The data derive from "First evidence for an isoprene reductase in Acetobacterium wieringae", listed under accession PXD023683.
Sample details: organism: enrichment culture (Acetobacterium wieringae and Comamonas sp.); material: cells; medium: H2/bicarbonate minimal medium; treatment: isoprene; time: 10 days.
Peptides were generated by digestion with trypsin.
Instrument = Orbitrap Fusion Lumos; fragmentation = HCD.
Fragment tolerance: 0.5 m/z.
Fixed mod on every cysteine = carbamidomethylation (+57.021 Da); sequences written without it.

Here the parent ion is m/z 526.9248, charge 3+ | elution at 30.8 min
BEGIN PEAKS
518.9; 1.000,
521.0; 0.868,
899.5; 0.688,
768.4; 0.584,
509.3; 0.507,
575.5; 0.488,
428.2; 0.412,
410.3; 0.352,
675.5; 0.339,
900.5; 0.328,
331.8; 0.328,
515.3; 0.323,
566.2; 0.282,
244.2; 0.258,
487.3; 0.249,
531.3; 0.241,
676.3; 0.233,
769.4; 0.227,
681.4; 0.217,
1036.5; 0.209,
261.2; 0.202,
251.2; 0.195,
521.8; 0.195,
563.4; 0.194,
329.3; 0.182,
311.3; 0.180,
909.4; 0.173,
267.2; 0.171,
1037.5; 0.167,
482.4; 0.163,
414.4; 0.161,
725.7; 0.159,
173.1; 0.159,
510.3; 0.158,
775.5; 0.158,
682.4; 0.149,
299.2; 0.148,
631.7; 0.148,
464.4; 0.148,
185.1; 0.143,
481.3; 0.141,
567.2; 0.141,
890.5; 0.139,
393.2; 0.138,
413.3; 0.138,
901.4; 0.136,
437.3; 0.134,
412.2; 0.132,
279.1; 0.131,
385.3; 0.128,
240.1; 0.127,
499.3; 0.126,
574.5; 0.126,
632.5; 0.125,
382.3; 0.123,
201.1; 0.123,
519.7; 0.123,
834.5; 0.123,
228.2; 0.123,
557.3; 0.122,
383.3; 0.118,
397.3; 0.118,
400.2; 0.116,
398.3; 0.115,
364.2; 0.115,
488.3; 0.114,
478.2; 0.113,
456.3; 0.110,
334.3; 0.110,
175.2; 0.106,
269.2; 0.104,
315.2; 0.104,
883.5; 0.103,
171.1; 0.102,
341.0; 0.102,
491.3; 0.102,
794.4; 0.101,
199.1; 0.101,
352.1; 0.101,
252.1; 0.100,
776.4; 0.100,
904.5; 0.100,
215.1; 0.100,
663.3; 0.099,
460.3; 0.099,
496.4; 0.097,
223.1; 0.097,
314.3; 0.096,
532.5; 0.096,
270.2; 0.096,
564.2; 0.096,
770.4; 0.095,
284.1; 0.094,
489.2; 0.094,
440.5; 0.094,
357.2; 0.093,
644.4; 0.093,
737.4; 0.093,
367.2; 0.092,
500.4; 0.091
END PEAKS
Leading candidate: QTSIIHMSDEYVR (confident)
Modified residues: none | Theoretical neutral mass: 1577.7508 Da | Mass error: +1.1 ppm | Bonds covered: 9 of 12 | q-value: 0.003 | Order not shown by the fragments: Q1-T2, S3-I4, Y11-V12
Interpreted peaks:
  175.2 y1
  299.2 b3-H2O
  331.8 b6-H2O²⁺
  412.2 b4-H2O
  413.3 b4-NH3
  437.3 y3
  518.9 y8²⁺
  521.0 precursor-H2O³⁺
  566.2 y4
  567.2 y4+i
  575.5 y9²⁺
  675.5 y11²⁺
  681.4 y5
  768.4 y6
  769.4 y6+i
  899.5 y7
  900.5 y7+i
  1036.5 y8
  1037.5 y8+i